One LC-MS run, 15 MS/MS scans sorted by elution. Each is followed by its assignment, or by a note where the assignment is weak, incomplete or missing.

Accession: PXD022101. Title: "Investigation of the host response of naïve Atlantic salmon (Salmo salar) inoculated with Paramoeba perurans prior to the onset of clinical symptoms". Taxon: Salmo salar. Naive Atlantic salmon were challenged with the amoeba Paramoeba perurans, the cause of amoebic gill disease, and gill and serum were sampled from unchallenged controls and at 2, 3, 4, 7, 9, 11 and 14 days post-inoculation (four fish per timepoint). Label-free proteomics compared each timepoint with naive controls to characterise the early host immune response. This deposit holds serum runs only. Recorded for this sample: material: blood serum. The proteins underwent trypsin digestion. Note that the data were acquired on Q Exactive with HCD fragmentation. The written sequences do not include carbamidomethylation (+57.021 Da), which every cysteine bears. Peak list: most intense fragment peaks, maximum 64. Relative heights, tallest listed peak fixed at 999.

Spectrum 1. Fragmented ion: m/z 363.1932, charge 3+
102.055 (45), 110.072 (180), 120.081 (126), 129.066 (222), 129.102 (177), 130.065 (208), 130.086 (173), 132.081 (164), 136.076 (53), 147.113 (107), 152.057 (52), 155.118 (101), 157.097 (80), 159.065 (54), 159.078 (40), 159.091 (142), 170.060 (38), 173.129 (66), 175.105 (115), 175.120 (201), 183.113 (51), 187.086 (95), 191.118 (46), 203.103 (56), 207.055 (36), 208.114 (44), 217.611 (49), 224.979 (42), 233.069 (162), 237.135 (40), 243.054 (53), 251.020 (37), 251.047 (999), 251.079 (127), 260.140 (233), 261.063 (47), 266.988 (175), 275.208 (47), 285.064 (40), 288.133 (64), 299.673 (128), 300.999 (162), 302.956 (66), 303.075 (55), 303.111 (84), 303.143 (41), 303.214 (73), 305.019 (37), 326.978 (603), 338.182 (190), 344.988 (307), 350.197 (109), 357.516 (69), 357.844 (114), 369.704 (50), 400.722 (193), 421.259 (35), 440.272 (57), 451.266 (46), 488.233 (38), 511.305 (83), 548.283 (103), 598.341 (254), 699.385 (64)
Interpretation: TWTTSAHKR
Assignment confidence: secure
Mods: none | Bonds covered: 7 of 8 | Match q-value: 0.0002 | Order not fixed by the main ion series: T1-W2
Peak identities:
mz,ion
110.072,immonium H
159.091,immonium W
175.120,y1
260.140,a2
288.133,b2
299.673,y5 2+
303.214,y2
350.197,y6 2+
357.516,parent-NH3 3+
400.722,y7 2+
440.272,y3
511.305,y4
598.341,y5
699.385,y6

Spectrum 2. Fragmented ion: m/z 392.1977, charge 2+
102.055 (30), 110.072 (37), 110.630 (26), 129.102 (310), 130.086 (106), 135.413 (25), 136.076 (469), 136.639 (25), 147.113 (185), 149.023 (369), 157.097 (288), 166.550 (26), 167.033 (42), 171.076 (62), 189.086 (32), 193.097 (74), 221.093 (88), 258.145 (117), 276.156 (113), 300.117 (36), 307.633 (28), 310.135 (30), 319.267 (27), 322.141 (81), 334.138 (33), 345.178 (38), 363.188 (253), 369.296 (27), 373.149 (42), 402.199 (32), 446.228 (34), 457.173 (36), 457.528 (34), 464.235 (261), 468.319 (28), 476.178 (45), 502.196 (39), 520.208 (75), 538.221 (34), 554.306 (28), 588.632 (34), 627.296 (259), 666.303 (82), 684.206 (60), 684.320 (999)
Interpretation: VGYTSEK
Assignment confidence: secure
Mods: none | Bonds covered: 6 of 6 | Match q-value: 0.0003 | Order not fixed by the main ion series: none
Peak identities:
mz,ion
102.055,immonium E
129.102,a2
130.086,y1-NH3
136.076,immonium Y
147.113,y1
157.097,b2
171.076,int(TS-H2O)
189.086,int(TS)
193.097,int(GY-CO)
221.093,int(GY)
258.145,y2-H2O
276.156,y2
322.141,int(GYT)
345.178,y3-H2O
363.188,y3
446.228,y4-H2O
464.235,y4
627.296,y5
666.303,y6-H2O
684.320,y6

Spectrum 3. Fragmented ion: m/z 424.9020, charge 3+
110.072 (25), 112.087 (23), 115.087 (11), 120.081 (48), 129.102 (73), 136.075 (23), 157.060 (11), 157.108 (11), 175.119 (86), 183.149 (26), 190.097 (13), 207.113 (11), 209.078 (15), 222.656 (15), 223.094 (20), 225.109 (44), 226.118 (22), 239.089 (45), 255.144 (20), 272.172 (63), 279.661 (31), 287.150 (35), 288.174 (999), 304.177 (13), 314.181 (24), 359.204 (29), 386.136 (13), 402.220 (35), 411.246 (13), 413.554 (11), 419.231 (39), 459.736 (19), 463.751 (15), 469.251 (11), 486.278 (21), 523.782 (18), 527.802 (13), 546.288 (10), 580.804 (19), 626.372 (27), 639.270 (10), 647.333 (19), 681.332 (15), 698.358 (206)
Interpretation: SNKRPDFRPR
Assignment confidence: probable
Mods: none | Bonds covered: 4 of 9 | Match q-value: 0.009 | Order not fixed by the main ion series: S1-R4, P5-D6, F7-R8
Peak identities:
mz,ion
112.087,immonium R-NH3
120.081,immonium F
157.108,y1-H2O
175.119,y1
255.144,y2-NH3
272.172,y2
279.661,y4-NH3 2+
288.174,y4 2+
304.177,int(FR)
411.246,y3-NH3
419.231,parent-NH3 3+
463.751,y7-NH3 2+
469.251,b4-NH3
486.278,b4
527.802,y8-NH3 2+
681.332,b6-NH3
698.358,b6

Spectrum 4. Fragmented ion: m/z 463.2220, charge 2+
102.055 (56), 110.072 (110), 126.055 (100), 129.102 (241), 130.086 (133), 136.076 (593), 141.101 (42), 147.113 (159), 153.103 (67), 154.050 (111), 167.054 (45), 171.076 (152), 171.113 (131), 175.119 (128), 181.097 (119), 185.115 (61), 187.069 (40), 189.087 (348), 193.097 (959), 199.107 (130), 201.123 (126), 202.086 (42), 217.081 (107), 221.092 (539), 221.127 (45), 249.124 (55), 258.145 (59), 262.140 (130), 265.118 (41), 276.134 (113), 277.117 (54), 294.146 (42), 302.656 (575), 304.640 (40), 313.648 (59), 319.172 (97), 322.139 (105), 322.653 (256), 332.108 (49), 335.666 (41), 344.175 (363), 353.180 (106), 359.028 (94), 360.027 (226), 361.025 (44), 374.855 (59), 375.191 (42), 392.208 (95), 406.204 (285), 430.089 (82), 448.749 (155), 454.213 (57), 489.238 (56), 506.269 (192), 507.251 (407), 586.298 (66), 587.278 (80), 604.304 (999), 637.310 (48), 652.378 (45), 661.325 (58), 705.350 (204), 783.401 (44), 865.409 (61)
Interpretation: GYTPTSGSR
Assignment confidence: secure
Mods: none | Bonds covered: 6 of 8 | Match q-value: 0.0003 | Order not fixed by the main ion series: G1-Y2, G7-S8
Peak identities:
mz,ion
136.076,immonium Y
171.076,int(TS-H2O)
171.113,int(TP-CO)
175.119,y1
181.097,int(TP-H2O)
189.087,int(TS)
193.097,a2
199.107,int(TP)
221.092,b2
265.118,int(YT)
294.146,a3
302.656,y6 2+
319.172,y3
322.139,b3
344.175,y7-H2O 2+
353.180,y7 2+
406.204,y4
454.213,parent-H2O 2+
489.238,y5-H2O
507.251,y5
586.298,y6-H2O
587.278,y6-NH3
604.304,y6
705.350,y7

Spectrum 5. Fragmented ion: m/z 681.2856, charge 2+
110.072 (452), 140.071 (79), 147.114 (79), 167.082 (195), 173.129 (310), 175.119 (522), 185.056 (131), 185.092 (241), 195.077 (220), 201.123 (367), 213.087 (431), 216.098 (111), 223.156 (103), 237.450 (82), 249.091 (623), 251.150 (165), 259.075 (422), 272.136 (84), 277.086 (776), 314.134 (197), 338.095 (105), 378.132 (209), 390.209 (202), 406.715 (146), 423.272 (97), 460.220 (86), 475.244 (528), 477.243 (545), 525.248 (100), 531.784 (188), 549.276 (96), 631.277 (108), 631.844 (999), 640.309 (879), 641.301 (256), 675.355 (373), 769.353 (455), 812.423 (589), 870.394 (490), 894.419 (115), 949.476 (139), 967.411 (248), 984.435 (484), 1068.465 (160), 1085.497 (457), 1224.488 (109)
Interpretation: M(+15.99)ETNTEYSTNR
Assignment confidence: secure
Mods: oxidation on M1 | Bonds covered: 8 of 10 | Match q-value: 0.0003 | Order not fixed by the main ion series: M1-E2, T9-N10
Peak identities:
mz,ion
175.119,y1
213.087,b2-CH4SO
216.098,int(TN)
249.091,a2
259.075,b2-H2O
272.136,y2-NH3
277.086,b2
314.134,b3-CH4SO
378.132,b3
390.209,y3
460.220,y4-NH3
477.243,y4
640.309,y5
769.353,y6
870.394,y7
967.411,y8-NH3
984.435,y8
1068.465,y9-NH3
1085.497,y9

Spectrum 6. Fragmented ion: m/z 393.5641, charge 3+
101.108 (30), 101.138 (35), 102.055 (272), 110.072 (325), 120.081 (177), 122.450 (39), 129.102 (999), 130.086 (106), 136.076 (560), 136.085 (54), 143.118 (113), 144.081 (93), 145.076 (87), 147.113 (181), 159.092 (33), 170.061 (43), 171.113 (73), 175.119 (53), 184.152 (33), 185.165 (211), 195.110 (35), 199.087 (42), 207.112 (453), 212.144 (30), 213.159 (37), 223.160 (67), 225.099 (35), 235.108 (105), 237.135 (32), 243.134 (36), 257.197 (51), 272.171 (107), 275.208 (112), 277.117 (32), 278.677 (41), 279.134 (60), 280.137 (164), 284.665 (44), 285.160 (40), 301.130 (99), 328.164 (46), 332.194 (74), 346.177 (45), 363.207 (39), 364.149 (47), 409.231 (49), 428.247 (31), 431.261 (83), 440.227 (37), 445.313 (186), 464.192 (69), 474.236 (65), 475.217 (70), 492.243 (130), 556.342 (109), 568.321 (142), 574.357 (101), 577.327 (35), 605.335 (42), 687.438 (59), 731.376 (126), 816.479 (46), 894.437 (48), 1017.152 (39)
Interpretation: KSFEIEGLKK
Assignment confidence: secure
Mods: none | Bonds covered: 6 of 9 | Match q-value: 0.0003 | Order not fixed by the main ion series: K1-F3, G7-L8
Peak identities:
mz,ion
101.108,a1
102.055,immonium E
120.081,immonium F
129.102,y1-H2O
130.086,y1-NH3
147.113,y1
223.160,y4 2+
257.197,y2-H2O
275.208,y2
278.677,y5-H2O 2+
346.177,b3-NH3
363.207,b3
364.149,int(SFE)
428.247,int(EGLK)
445.313,y4
474.236,b4-H2O
475.217,b4-NH3
492.243,b4
556.342,y5-H2O
574.357,y5
605.335,b5
687.438,y6
816.479,y7

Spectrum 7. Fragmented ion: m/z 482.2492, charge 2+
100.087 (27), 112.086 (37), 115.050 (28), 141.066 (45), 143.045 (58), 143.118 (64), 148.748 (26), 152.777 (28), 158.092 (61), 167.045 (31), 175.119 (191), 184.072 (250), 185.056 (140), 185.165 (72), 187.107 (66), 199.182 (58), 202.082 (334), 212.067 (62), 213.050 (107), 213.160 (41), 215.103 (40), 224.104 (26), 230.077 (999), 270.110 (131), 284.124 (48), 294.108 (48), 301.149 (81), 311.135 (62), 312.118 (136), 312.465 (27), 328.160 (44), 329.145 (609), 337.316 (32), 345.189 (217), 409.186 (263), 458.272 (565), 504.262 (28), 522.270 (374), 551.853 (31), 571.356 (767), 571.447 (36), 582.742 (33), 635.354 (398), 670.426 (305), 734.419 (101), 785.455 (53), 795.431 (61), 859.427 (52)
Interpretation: NDVLISM(+15.99)R
Assignment confidence: secure
Mods: oxidation on M7 | Bonds covered: 5 of 7 | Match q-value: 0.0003 | Order not fixed by the main ion series: N1-D2, S6-M7
Peak identities:
mz,ion
112.086,immonium R-NH3
158.092,y1-NH3
175.119,y1
185.165,int(VL-CO)
187.107,int(DV-CO)
202.082,a2
212.067,b2-H2O
213.050,b2-NH3
213.160,int(VL)
215.103,int(DV)
230.077,b2
301.149,a3
311.135,b3-H2O
312.118,b3-NH3
329.145,b3
345.189,y3-CH4SO
409.186,y3
458.272,y4-CH4SO
504.262,y4-H2O
522.270,y4
571.356,y5-CH4SO
635.354,y5
670.426,y6-CH4SO
734.419,y6
785.455,y7-CH4SO

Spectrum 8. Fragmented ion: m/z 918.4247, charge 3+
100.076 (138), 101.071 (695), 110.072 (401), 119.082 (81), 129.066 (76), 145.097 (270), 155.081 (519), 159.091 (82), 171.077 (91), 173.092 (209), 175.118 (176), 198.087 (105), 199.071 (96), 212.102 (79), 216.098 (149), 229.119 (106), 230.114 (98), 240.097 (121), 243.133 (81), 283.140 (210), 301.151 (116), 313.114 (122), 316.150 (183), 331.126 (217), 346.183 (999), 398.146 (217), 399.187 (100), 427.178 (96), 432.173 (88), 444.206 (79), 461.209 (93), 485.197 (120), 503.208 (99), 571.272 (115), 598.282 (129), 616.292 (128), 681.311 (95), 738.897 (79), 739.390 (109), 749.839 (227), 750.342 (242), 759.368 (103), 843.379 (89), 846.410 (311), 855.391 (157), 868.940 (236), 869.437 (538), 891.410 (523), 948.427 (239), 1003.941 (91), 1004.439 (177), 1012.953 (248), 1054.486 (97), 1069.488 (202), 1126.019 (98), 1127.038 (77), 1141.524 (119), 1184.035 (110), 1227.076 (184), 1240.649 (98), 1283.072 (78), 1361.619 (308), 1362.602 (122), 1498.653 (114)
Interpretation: ATQSDLIENPWHGYSHASNAIDGNR
Assignment confidence: secure
Mods: none | Bonds covered: 16 of 24 | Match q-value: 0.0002 | Order not fixed by the main ion series: A1-T2, S4-D5, P10-W11, G13-Y14, H16-A17, N19-I21, G23-N24
Peak identities:
mz,ion
101.071,immonium Q
110.072,immonium H
145.097,a2
155.081,b2-H2O
159.091,immonium W
173.092,b2
175.118,y1
198.087,int(QS-H2O)
212.102,int(NP)
216.098,int(QS)
229.119,int(DL)
230.114,int(TQ)
243.133,int(IE)
283.140,b3-H2O
301.151,b3
313.114,int(QSD-H2O)
316.150,int(SDL)
331.126,int(QSD)
346.183,y3
432.173,int(TQSD)
444.206,int(QSDL)
461.209,y4
485.197,b5-H2O
503.208,b5
571.272,y11 2+
598.282,b6-H2O
616.292,b6
681.311,y13 2+
749.839,y14 2+
750.342,y14 2+ 13C
759.368,y7
846.410,y8
891.410,y16 2+
948.427,y17 2+
1003.941,y18-H2O 2+
1004.439,y18-NH3 2+
1012.953,y18 2+
1054.486,y10
1069.488,y19 2+
1126.019,y20 2+
1141.524,y11
1227.076,y22 2+
1361.619,y13
1498.653,y14

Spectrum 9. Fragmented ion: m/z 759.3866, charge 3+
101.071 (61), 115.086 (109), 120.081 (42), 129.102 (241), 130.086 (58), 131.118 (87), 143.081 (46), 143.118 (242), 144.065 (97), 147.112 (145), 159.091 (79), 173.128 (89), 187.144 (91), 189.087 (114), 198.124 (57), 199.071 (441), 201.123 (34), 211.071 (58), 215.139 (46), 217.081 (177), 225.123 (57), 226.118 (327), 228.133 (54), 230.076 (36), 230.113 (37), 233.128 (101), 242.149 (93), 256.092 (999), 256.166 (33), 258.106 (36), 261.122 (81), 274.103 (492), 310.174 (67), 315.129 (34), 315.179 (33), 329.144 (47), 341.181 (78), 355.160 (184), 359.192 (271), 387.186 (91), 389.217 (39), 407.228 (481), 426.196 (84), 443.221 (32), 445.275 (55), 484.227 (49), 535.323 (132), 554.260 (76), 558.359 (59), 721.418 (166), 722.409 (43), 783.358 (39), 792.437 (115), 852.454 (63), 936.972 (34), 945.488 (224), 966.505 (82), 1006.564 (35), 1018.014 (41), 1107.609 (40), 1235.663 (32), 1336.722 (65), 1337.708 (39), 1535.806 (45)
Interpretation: DTGIPQEAQTQTTIAWKPYK
Assignment confidence: secure
Mods: none | Bonds covered: 13 of 19 | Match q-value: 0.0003 | Order not fixed by the main ion series: D1-T2, P5-E7, A8-Q9, T13-I14, A15-W16
Peak identities:
mz,ion
101.071,immonium Q
129.102,y1-H2O
130.086,y1-NH3
147.112,y1
159.091,immonium W
187.144,int(TI-CO)
189.087,a2
198.124,int(PQ-CO)
199.071,b2-H2O
215.139,int(TI)
217.081,b2
226.118,int(PQ)
230.113,int(QT)
233.128,int(PY-CO)
256.092,b3-H2O
258.106,int(QE)
261.122,int(PY)
274.103,b3
310.174,y2
315.179,int(WK)
329.144,int(QEA)
355.160,int(PQE)
359.192,a4
387.186,b4
389.217,y3-H2O
407.228,y3
426.196,int(PQEA)
535.323,y4
792.437,y6
936.972,y16-NH3 2+
945.488,y16 2+
1006.564,y8
1107.609,y9
1235.663,y10
1336.722,y11
1535.806,y13

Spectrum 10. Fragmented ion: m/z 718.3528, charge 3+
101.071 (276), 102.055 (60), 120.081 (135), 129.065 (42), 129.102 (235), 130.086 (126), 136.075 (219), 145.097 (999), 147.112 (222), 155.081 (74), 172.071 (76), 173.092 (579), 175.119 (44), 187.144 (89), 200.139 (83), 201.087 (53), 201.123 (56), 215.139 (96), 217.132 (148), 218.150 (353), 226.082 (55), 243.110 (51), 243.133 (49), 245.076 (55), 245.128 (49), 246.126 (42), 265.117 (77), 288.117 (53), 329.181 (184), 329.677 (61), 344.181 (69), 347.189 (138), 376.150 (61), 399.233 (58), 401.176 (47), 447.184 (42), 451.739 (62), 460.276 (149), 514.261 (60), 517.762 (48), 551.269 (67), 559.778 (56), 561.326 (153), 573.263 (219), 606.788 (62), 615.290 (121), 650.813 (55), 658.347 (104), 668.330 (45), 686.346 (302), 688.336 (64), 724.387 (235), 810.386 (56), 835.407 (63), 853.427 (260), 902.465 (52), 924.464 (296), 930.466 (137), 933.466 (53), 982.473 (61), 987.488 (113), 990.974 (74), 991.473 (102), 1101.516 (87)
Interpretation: TADERLPFGNQAEYTLEAK
Assignment confidence: secure
Mods: none | Bonds covered: 15 of 18 | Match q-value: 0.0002 | Order not fixed by the main ion series: T1-A2, E4-R5, P7-F8
Peak identities:
mz,ion
101.071,immonium Q
102.055,immonium E
120.081,immonium F
129.102,y1-H2O
130.086,y1-NH3
136.075,immonium Y
145.097,a2
147.112,y1
155.081,b2-H2O
172.071,int(GN)
173.092,b2
187.144,int(TL-CO)
200.139,y2-H2O
201.087,int(AE)
201.123,y2-NH3
215.139,int(TL)
217.132,int(PF-CO)
218.150,y2
243.110,int(NQ)
243.133,int(LE)
245.076,int(DE)
245.128,int(PF)
265.117,int(YT)
288.117,b3
329.181,y3-H2O
344.181,int(TLE)
347.189,y3
399.233,int(ERL)
401.176,int(DER)
460.276,y4
514.261,int(DERL)
517.762,y9-H2O 2+
551.269,b10 2+
561.326,y5
573.263,b5
606.788,b11-NH3 2+
615.290,b11 2+
650.813,b12 2+
658.347,a6
668.330,b6-H2O
686.346,b6
724.387,y6
835.407,y7-H2O
853.427,y7
902.465,a8
924.464,y8
930.466,b8
933.466,y16 2+
982.473,y17-NH3 2+
987.488,b9
990.974,y17 2+
991.473,y17 2+ 13C
1101.516,b10

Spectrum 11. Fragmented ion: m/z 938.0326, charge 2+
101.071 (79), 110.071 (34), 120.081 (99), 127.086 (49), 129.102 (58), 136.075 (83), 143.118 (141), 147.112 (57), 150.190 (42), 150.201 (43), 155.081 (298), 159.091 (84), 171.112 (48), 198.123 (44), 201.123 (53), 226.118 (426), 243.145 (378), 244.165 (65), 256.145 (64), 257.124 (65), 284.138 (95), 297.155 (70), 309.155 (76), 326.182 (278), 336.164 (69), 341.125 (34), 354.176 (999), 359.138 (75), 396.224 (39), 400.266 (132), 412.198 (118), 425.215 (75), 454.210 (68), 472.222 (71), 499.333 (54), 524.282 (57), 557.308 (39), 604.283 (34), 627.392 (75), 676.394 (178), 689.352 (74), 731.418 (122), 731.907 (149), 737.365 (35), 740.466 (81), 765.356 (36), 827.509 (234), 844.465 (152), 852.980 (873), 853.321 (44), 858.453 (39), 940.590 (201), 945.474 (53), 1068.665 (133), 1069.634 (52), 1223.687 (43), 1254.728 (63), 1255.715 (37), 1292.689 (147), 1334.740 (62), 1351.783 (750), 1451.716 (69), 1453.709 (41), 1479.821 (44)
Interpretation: AVPGAQPWQLSLQVRPK
Assignment confidence: secure
Mods: none | Bonds covered: 11 of 16 | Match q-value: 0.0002 | Order not fixed by the main ion series: A1-V2, P3-A5, W8-Q9, S11-L12
Peak identities:
mz,ion
101.071,immonium Q
127.086,int(PG-CO)
129.102,y1-H2O
143.118,a2
147.112,y1
155.081,int(PG)
159.091,immonium W
171.112,b2
198.123,int(QP-CO)
201.123,int(LS)
226.118,int(QP)
244.165,y2
256.145,int(PW-CO)
257.124,int(GAQ)
284.138,int(PW)
297.155,int(AQP)
354.176,int(PGAQ)
396.224,b5
400.266,y3
412.198,int(QPW)
499.333,y4
524.282,b6
627.392,y5
676.394,y11 2+
731.418,y12-H2O 2+
731.907,y12-NH3 2+
827.509,y7
844.465,y15-NH3 2+
852.980,y15 2+
940.590,y8
1254.728,y10
1351.783,y11

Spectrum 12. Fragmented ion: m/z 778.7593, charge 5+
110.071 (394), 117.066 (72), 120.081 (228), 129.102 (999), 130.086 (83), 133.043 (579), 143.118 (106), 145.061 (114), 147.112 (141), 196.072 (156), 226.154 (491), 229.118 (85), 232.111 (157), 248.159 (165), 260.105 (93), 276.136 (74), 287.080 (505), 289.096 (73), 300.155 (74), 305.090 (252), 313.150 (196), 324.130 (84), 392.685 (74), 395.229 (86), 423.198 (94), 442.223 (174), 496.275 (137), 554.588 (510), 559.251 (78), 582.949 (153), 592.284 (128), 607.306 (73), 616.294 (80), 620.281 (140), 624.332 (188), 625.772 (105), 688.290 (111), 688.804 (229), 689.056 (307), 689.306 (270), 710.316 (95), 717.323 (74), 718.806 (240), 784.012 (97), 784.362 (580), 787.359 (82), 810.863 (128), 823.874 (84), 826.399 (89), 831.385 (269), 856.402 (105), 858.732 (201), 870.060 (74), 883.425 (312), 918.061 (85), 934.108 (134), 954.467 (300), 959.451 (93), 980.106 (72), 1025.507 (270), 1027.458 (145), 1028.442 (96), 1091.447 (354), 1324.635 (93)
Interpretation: GSCVEAM(+15.99)KPDPKPDGLSEHYDVHADIAAVCQTFTK
Assignment confidence: probable
Mods: oxidation on M7 | Bonds covered: 14 of 34 | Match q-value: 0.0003 | Order not fixed by the main ion series: G1-S2, V4-D10, P11-K12, P13-D25
Peak identities:
mz,ion
110.071,immonium H
117.066,a2
120.081,immonium F
129.102,y1-H2O
130.086,y1-NH3
133.043,immonium C(cam)
145.061,b2
147.112,y1
226.154,int(KP)
229.118,int(VE)
232.111,int(CV-CO)
248.159,y2
260.105,int(CV)
276.136,int(M(+15.99)K)
287.080,b3-H2O
289.096,int(CQ)
300.155,int(VEA)
305.090,b3
324.130,int(HAD)
392.685,y6 2+
395.229,y3
423.198,int(DVHA)
442.223,y7 2+
496.275,y4
607.306,y5-NH3
624.332,y5
784.362,y6
858.732,y23 3+
883.425,y7
918.061,b25 3+
954.467,y8
1025.507,y9
1091.447,b10

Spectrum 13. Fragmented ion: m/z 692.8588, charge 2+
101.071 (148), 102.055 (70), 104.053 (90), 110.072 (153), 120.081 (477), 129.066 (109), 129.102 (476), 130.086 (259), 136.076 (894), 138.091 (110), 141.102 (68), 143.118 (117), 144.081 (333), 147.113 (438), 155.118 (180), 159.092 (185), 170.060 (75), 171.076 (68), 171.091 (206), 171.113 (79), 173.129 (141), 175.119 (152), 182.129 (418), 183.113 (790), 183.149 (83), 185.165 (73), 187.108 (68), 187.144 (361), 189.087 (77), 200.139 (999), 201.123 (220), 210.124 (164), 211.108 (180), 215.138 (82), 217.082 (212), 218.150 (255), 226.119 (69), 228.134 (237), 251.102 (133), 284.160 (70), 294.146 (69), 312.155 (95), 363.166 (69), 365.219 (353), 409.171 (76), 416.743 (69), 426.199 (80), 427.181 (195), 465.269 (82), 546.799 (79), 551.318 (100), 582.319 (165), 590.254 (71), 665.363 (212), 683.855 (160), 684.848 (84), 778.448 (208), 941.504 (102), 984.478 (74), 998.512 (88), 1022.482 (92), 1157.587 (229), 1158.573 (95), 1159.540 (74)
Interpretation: QVTDYLNSVFAK
Assignment confidence: secure
Mods: none | Bonds covered: 8 of 11 | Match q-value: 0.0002 | Order not fixed by the main ion series: Q1-V2, T3-D4, S8-V9
Peak identities:
mz,ion
101.071,a1
120.081,immonium F
129.102,y1-H2O
130.086,y1-NH3
136.076,immonium Y
147.113,y1
187.108,int(SV)
189.087,int(TD-CO)
200.139,a2
201.123,y2-NH3
210.124,b2-H2O
211.108,b2-NH3
217.082,int(TD)
218.150,y2
228.134,b2
312.155,b3-NH3
365.219,y3
426.199,b4-H2O
427.181,b4-NH3
551.318,y5
590.254,b5-NH3
665.363,y6
683.855,parent-H2O 2+
778.448,y7
941.504,y8
1157.587,y10

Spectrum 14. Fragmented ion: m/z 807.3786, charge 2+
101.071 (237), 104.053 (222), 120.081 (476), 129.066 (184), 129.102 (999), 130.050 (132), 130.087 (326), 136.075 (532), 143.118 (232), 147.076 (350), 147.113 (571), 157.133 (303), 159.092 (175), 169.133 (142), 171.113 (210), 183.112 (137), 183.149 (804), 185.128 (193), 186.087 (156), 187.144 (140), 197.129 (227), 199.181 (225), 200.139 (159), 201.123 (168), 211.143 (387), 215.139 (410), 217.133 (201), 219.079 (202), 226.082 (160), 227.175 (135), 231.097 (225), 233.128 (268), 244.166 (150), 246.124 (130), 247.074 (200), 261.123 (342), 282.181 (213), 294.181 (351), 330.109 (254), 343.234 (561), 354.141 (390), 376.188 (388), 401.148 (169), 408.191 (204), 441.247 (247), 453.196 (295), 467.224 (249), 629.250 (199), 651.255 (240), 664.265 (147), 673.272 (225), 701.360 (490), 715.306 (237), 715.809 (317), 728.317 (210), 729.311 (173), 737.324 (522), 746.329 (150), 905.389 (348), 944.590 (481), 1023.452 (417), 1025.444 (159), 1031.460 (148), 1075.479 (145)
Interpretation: DMTAYAEALDSDALK
Assignment confidence: uncertain
Peak identities:
mz,ion
104.053,immonium M
129.102,y1-H2O
130.087,y1-NH3
136.075,immonium Y
147.113,y1
219.079,a2
247.074,b2
330.109,b3-H2O
401.148,b4-H2O

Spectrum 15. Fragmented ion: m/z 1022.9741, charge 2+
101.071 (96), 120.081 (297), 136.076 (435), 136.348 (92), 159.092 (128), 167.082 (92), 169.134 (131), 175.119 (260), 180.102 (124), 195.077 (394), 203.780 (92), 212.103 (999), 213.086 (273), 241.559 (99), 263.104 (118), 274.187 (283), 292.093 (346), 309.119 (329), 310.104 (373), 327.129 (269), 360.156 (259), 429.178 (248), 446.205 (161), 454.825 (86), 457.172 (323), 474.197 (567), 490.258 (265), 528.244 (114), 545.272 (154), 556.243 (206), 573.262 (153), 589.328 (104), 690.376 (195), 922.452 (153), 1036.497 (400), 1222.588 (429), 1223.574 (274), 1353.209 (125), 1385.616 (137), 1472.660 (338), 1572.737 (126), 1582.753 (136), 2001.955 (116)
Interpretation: NPDFVSYWNTMTVSEVR
Assignment confidence: secure
Mods: none | Bonds covered: 12 of 16 | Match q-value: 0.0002 | Order not fixed by the main ion series: N1-P2, S6-Y7, T10-M11, S14-E15
Peak identities:
mz,ion
120.081,immonium F
136.076,immonium Y
159.092,immonium W
175.119,y1
195.077,b2-NH3
212.103,b2
213.086,int(PD)
274.187,y2
309.119,b3-H2O
310.104,b3-NH3
327.129,b3
360.156,int(PDF)
446.205,a4
457.172,b4-NH3
474.197,b4
490.258,y4
545.272,a5
556.243,b5-NH3
573.262,b5
589.328,y5
690.376,y6
922.452,y8
1036.497,y9
1222.588,y10
1472.660,y12